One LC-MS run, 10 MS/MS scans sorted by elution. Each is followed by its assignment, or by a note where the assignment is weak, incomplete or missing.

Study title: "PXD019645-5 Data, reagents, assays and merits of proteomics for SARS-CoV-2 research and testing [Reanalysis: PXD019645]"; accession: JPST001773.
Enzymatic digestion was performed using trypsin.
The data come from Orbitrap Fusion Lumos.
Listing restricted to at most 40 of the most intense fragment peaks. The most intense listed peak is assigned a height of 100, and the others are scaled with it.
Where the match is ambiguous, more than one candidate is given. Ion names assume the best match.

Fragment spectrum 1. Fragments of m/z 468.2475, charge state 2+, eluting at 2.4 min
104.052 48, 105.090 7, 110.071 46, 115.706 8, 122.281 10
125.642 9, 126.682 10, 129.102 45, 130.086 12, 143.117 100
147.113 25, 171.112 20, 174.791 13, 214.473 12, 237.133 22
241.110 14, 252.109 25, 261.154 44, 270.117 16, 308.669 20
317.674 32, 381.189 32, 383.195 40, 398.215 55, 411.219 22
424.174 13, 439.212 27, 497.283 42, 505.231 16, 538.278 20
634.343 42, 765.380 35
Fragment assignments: {"y1 +K": 147.113, "y2 +N": 261.154, "y3 +H": 398.215, "y4 +V": 497.283, "y5 +H": 634.343, "y5^2": 317.674, "y6 +M": 765.380, "y6^2": 383.195, "b2 +GL": 171.112, "b4 +MH": 439.212, "b5 +V": 538.278, "y1-18": 129.102, "y1-17": 130.086, "y3-17": 381.189, "a2": 143.117, "a4": 411.219, "internal HV": 237.133, "internal HN": 252.109, "internal MHVH": 505.231, "imm. M": 104.052, "imm. H": 110.071}
Peptide: GLMHVHNK
Conf.: 0.99
Modified residues: none | Backbone bonds with an ion: 6 of 7 | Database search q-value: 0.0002

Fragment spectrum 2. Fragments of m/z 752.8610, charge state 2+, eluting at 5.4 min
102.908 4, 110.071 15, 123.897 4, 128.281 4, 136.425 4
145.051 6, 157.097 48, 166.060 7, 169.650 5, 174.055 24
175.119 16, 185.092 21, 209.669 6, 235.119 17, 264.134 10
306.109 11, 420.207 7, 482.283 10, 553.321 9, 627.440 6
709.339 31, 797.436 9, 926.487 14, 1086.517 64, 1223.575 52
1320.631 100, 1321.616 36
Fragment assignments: {"y1 +R": 175.119, "y4 +GHL": 482.283, "y5 +A": 553.321, "y7 +LM": 797.436, "y8 +E": 926.487, "y9 +C[Carbamidomethyl]": 1086.517, "y10 +H": 1223.575, "y11 +P": 1320.631, "y12^2 +P": 709.339, "b2 +SP": 185.092, "b3-18": 264.134, "a2": 157.097, "internal PH": 235.119, "imm. H": 110.071}
Peptide: SPPHC[Carbamidomethyl]ELMAGHLR
Conf.: 0.99
Modified residues: carbamidomethylation on C5 | Backbone bonds with an ion: 9 of 12 | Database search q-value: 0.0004

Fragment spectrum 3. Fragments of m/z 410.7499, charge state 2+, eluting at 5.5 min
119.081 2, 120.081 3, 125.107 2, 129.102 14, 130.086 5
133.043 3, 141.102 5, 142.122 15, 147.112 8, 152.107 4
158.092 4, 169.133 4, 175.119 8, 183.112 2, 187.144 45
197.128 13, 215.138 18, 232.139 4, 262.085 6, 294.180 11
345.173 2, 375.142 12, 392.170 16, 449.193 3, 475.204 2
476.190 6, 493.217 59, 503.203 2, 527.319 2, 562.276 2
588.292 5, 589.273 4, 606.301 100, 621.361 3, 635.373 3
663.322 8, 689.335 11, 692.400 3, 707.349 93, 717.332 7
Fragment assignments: {"y1 +K": 147.112, "y2 +F": 294.180, "y5 +VID": 621.361, "y6 +A": 692.400, "b5": 527.319, "y1-18": 129.102, "y1-17": 130.086, "b2-17": 183.112, "imm. F": 120.081}
Peptide: KAVIDFK
Conf.: 0.60

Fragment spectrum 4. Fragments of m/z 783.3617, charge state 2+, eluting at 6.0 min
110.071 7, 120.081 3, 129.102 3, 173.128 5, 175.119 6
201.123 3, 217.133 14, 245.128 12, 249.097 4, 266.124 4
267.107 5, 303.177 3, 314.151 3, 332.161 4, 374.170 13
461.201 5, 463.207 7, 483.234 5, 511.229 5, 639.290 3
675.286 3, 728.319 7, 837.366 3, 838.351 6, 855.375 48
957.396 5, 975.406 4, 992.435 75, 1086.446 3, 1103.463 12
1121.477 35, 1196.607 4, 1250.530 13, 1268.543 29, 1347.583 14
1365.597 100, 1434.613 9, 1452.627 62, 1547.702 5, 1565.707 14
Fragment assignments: {"y1 +R": 175.119, "y2 +Q": 303.177, "y3 +C[Carbamidomethyl]": 463.207, "y6 +QTY": 855.375, "y7 +H": 992.435, "y8 +E": 1121.477, "y9 +F": 1268.543, "y10 +P": 1365.597, "y11 +S": 1452.627, "b2 +IS": 201.123, "y6-18": 837.366, "y6-17": 838.351, "y7-17": 975.406, "y8-18": 1103.463, "y9-18": 1250.530, "y10-18": 1347.583, "y11-18": 1434.613, "a2": 173.128, "precursor": 1565.707, "internal PF-28": 217.133, "internal PF": 245.128, "internal EH-18": 249.097, "internal HQ": 266.124, "internal EH": 267.107, "internal SPF-18": 314.151, "internal SPF": 332.161, "internal PFE": 374.170, "internal SPFE": 461.201, "internal PFEH": 511.229, "internal PFEHQ": 639.290, "imm. H": 110.071, "imm. F": 120.081}
Peptide: ISPFEHQTYC[Carbamidomethyl]QR
Conf.: 0.99
Modified residues: carbamidomethylation on C10 | Backbone bonds with an ion: 9 of 11 | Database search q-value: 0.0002

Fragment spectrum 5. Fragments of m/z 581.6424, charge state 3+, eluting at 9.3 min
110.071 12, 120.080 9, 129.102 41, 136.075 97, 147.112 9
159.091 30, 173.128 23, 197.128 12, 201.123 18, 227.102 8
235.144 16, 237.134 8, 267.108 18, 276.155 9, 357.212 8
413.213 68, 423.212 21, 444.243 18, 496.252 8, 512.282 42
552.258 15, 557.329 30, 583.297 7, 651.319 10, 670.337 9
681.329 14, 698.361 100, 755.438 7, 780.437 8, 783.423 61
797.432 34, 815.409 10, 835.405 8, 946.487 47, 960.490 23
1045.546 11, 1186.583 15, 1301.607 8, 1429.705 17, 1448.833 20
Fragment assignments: {"y1 +K": 147.112, "y2 +E": 276.155, "y3 +H": 413.213, "y4 +V": 512.282, "y5 +W": 698.361, "y6 +V": 797.432, "y7 +Y": 960.490, "y9 +PE": 1186.583, "y10 +D": 1301.607, "y10^2": 651.319, "y11 +K": 1429.705, "y13^2 +SL": 815.409, "b2 +LS": 201.123, "b5 +LKD": 557.329, "b7 +PE": 783.423, "b8 +Y": 946.487, "b9 +V": 1045.546, "y1-18": 129.102, "y5-17": 681.329, "a2": 173.128, "internal PE": 227.102, "internal VH": 237.134, "internal HE": 267.108, "internal LKD": 357.212, "internal WVH": 423.212, "internal SLKD": 444.243, "internal WVHE": 552.258, "imm. H": 110.071, "imm. Y": 136.075, "imm. W": 159.091}
Peptide: LSLKDPEYVWVHEK
Conf.: 0.99
Modified residues: none | Backbone bonds with an ion: 12 of 13 | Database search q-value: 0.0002

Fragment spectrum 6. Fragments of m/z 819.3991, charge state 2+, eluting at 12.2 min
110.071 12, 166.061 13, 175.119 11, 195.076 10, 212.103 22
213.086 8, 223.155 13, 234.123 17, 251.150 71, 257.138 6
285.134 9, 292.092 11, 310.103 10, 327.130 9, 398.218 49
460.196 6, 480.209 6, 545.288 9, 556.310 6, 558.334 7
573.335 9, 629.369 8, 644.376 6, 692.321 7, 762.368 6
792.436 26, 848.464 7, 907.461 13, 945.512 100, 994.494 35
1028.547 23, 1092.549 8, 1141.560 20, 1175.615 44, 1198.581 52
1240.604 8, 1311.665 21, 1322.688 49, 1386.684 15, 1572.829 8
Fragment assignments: {"y1 +R": 175.119, "y5": 558.334, "y6 +A": 629.369, "y7 +Y": 792.436, "y8 +D": 907.461, "y9 +S": 994.494, "y10 +F": 1141.560, "y11 +G": 1198.581, "y12 +L": 1311.665, "b2 +NP": 212.103, "b3 +D": 327.130, "b2-17": 195.076, "b3-17": 310.103, "b5-17": 480.209}
Peptide: NPDLGFSDYAAAQLR
Conf.: 0.99
Modified residues: none | Backbone bonds with an ion: 10 of 14 | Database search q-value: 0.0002

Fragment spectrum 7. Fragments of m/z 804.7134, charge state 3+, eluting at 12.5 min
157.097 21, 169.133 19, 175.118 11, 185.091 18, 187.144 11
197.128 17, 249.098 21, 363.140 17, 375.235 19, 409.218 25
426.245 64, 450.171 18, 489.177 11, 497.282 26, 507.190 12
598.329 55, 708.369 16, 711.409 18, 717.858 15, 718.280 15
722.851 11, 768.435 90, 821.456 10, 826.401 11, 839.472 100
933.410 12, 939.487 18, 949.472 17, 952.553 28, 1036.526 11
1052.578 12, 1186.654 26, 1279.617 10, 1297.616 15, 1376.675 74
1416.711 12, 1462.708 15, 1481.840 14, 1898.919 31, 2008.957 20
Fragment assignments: {"y1 +R": 175.118, "y3 +LS": 375.235, "y6 +FAD": 708.369, "y7 +L": 821.456, "y9 +SQ": 1036.526, "y11 +DQ": 1279.617, "y12 +P": 1376.675, "y16^2": 949.472, "b2 +SP": 185.091, "y17-17": 2008.957, "a2": 157.097}
Peptide: SPSDQPWTHPDQSQLFADLSR
Conf.: 0.90
Modified residues: none | Backbone bonds with an ion: 9 of 20 | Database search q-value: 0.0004

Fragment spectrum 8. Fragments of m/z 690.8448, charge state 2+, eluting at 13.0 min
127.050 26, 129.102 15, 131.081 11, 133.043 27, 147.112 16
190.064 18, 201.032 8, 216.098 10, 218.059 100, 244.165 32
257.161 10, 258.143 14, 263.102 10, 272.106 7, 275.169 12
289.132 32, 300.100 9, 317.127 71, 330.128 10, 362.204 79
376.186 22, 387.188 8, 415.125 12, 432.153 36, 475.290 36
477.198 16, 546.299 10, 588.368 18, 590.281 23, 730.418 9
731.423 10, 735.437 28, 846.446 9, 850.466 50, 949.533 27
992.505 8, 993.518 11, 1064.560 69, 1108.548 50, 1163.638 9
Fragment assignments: {"y1 +K": 147.112, "y2 +Q": 275.169, "y3 +S": 362.204, "y4 +I": 475.290, "y5 +L": 588.368, "y6 +F": 735.437, "y7 +D": 850.466, "y8 +V": 949.533, "y9 +D": 1064.560, "y10 +V": 1163.638, "b2 +C[Carbamidomethyl]G": 218.059, "b3 +V": 317.127, "b4 +D": 432.153, "y1-18": 129.102, "y2-18": 257.161, "y2-17": 258.143, "a1": 133.043, "a2": 190.064, "a3": 289.132, "internal SQ": 216.098, "internal DF": 263.102, "internal DVD": 330.128, "internal DFL": 376.186, "internal DVDF": 477.198}
Peptide: C[Carbamidomethyl]GVDVDFLISQK
Conf.: 0.99
Modified residues: carbamidomethylation on C1 | Backbone bonds with an ion: 10 of 11 | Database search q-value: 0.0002

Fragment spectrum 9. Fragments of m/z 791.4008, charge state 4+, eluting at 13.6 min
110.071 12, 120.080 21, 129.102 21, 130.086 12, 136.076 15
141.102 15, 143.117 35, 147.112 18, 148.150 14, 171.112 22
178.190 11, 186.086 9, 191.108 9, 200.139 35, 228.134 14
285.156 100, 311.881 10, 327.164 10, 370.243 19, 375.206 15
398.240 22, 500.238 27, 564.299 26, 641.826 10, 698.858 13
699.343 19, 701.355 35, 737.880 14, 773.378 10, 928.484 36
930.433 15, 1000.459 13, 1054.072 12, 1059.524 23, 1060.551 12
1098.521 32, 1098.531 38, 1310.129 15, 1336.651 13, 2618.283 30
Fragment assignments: {"y1 +K": 147.112, "y6": 564.299, "y7 +H": 701.355, "y9 +NI": 928.484, "y10 +M": 1059.524, "y24": 2618.283, "b2 +AV": 171.112, "b3 +N": 285.156, "b4 +L": 398.240, "y1-18": 129.102, "y1-17": 130.086, "b13-18^2": 698.858, "a2": 143.117, "a4": 370.243, "internal AN": 186.086, "internal NL-28": 200.139, "internal NL": 228.134, "internal PAGT": 327.164, "imm. H": 110.071, "imm. F": 120.080, "imm. Y": 136.076}
Peptide: AVNLFPAGTNSRWEVIANYMNIHSSSGVK
Conf.: 0.90
Modified residues: none | Backbone bonds with an ion: 9 of 28 | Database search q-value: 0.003

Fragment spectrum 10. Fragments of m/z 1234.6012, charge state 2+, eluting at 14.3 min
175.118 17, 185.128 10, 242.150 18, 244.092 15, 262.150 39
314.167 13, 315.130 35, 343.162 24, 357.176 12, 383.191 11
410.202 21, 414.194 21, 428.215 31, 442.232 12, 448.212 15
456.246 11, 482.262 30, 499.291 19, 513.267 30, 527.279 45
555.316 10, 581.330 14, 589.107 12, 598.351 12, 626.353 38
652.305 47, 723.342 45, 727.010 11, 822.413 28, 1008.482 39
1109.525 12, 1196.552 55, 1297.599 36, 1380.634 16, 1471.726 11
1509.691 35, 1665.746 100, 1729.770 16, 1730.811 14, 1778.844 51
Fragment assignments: {"y1 +R": 175.118, "y2 +S": 262.150, "y4 +GE": 448.212, "y6 +GF": 652.305, "y7 +A": 723.342, "y8 +V": 822.413, "y10 +GE": 1008.482, "y11 +T": 1109.525, "y12 +S": 1196.552, "y13 +T": 1297.599, "y17": 1729.770, "b2 +LA": 185.128, "b3 +G": 242.150, "b5 +AD": 428.215, "b6 +V": 527.279, "b7 +V": 626.353, "y14-64": 1380.634, "y15-64": 1509.691, "b5-18": 410.202, "a6": 499.291, "internal GAD": 244.092, "internal AGAD": 315.130, "internal GADV": 343.162, "internal GEVA": 357.176}
Peptide: LAGADVVLGVEM[Oxidation]TSTGEVAGFGESR
Conf.: 0.99
Modified residues: oxidation on M12 | Backbone bonds with an ion: 16 of 24 | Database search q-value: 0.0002